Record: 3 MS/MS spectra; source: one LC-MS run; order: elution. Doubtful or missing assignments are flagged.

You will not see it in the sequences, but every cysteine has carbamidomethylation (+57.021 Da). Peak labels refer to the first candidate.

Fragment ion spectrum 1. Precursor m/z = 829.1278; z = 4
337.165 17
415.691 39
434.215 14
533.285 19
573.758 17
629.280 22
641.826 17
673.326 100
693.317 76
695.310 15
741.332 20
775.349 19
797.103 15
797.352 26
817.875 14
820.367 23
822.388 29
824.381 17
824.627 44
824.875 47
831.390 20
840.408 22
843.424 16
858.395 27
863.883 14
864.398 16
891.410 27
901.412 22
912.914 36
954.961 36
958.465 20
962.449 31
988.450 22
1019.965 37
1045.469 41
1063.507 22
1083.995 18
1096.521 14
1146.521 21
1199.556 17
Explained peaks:
mz,ion
434.215,y3
533.285,y4
693.317,y5
415.691,y6 2+
901.412,y7
988.450,y8
1045.469,y9
1146.521,y10
573.758,y10 2+
695.310,y12 2+
741.332,b6
840.408,b7
912.914,b15 2+
962.449,b16 2+
1019.965,b17 2+
1083.995,b18 2+
629.280,y11-NH3 2+
822.388,b7-H2O
824.381,parent-H2O 4+
824.627,parent-NH3 4+
824.875,parent-NH3 4+ 13C
Putative IDs:
* KSCEHVVCPRPQSCVVDQTGSAHCVVCR as its M+1 isotope, probability 0.90
Backbone bonds with an ion: 13 of 27

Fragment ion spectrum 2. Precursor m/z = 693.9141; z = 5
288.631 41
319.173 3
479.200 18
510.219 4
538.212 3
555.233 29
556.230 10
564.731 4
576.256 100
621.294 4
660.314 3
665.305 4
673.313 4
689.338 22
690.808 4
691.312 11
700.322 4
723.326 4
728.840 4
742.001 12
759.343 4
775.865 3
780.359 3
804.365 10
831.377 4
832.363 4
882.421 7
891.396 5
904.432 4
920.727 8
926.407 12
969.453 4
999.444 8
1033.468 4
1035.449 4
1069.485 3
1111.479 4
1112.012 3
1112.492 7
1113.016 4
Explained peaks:
mz,ion
319.173,y3
479.200,y4
576.256,y5
288.631,y5 2+
689.338,y6
804.365,y7
891.396,y8
1035.449,y10
904.432,y16 2+
1033.468,y18 2+
1112.492,y20 2+
742.001,y20 3+
555.233,b4
780.359,b6
564.731,b9 2+
700.322,b12 2+
510.219,b13 3+
538.212,b4-NH3
691.312,b12-H2O 2+
Putative IDs:
* KCEHPQSCTLSAEESIRKCQGSSDLPCSGR as its M+1 isotope, probability 0.90
Backbone bonds with an ion: 14 of 29

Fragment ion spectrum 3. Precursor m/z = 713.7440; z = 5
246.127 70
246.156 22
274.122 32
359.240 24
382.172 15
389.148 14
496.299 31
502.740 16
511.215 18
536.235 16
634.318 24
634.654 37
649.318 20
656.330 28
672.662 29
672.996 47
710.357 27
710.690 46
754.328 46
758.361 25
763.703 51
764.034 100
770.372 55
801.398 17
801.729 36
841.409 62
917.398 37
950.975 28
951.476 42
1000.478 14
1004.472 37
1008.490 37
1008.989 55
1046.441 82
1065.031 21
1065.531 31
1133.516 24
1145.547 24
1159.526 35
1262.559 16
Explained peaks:
mz,ion
246.156,y2
359.240,y3
496.299,y4
656.330,y5
770.372,y6
841.409,y7
1004.472,y8
502.740,y8 2+
1133.516,y9
1262.559,y10
950.975,y16 2+
634.318,y16 3+
1008.490,y17 2+
672.662,y17 3+
1065.031,y18 2+
710.357,y18 3+
763.703,y19 3+
801.398,y20 3+
389.148,int CLD
536.235,int EKDY
634.654,y16 3+ 13C
672.996,y17 3+ 13C
710.690,y18 3+ 13C
764.034,y19 3+ 13C
801.729,y20 3+ 13C
951.476,y16 2+ 13C
1008.989,y17 2+ 13C
1065.531,y18 2+ 13C
Putative IDs:
* [Carbamyl]-NLN[Deamidated]EKDYELLCLDGTRKPVEEYANCHLAR, probability 0.40
* [Carbamyl]-NLNEKDYELLCLDGTRKPVEEYANCHLAR as its M+1 isotope, probability 0.35
* [Carbamyl]-N[Deamidated]LNEKDYELLCLDGTRKPVEEYANCHLAR, probability 0.20

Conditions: Taxon: Homo sapiens. The sample: strain: primary adipose-derived stem cells; medium: StemPro E8 serum- and albumin-free medium; time: 24 h preconditioning; method: nanoUPLC C18 reversed phase, Q Exactive Plus, positive mode, label-free. Proteins were cut into peptides with trypsin. MS2 fragmentation method: HCD.